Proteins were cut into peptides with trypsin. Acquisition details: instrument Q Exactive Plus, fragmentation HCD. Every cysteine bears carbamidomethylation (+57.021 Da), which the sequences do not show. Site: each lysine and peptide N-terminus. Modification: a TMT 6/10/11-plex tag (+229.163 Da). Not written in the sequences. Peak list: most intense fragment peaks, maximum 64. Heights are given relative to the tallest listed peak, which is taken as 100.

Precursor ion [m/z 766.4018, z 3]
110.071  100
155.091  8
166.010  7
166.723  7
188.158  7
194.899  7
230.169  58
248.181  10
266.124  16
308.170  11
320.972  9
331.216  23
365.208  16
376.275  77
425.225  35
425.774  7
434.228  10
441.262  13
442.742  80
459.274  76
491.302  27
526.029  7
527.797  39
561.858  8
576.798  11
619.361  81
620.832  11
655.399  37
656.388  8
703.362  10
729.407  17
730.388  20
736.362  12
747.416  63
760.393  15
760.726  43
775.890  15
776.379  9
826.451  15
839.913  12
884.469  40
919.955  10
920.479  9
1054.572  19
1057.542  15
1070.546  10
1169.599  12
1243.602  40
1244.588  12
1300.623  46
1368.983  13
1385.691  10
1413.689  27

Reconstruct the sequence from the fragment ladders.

Precursor (3+) at m/z 766.4018: neutral mass 2296.184 Da.

y-ion series, C-terminus onward, starting at 19.018 (water plus a proton):
y1 376.275: +357.257 = K(+229.16)
y2 491.302: +115.027 = D
y3 619.361: +128.059 = Q
y4 747.416: +128.055 = Q
y5 884.469: +137.053 = H
y7 1054.572: +170.103 = a gap, perhaps A + V, or G + L/I
y8 1169.599: +115.027 = possibly D
Between the last y ion and the whole peptide (MH+): 1127.59 = a stretch that the mass alone does not identify

b series from the N-terminal end, starting value H+ (1.007):
b1 331.216: +330.209 = T with the terminal +229.16
b2 459.274: +128.058 = Q
b4 655.399: +196.125 = a gap, perhaps P + V
b6 826.451: +171.052 = a gap, perhaps G + N
b(n) 1057.542: +231.091 = a stretch that the mass alone does not identify
b(n) 1243.602: +186.060 = a gap, perhaps W, or A + D, or E + G
b(n) 1300.623: +57.021 = G
b(n) 1413.689: +113.066 = L/I

The complement of y 1169.599 lies 71.06 from b 1057.542: A

These singly charged ions give only part of the sequence: TQ{196.125}{171.052}{231.091}A{115.027}GLHQQDK. L is written for L/I.

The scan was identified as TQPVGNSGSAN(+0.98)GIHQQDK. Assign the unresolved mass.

PV weighs 196.121, for the gap of 196.125.
GN weighs 171.064, for the gap of 171.052.
SGS weighs 231.086, for the gap of 231.091.
N(+0.98) weighs 115.027, for the gap of 115.027.
The peptide's calculated mass is 2296.181 Da.

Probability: 0.99
Peaks accounted for:
y1	376.275
y2	491.302
y3	619.361
y4	747.416
y5	884.469
y5^2+	442.742
y7	1054.572
y7^2+	527.797
y8	1169.599
y9^2+	620.832
y12^2+	736.362
y16^2+	919.955
b1	331.216
b2	459.274
b4	655.399
b6	826.451
b9	1057.542
b11	1243.602
b12	1300.623
b13	1413.689
b14^2+	775.890
b15^2+	839.913
y4-H2O	729.407
y4-NH3	730.388
y4-H2O^2+	365.208
y5-NH3^2+	434.228
y8-NH3^2+	576.798
b2-H2O	441.262
precursor-H2O^3+	760.393
precursor-NH3^3+	760.726
int. HQ	266.124
int. GIH	308.170
immonium H	110.071
whole tag	230.169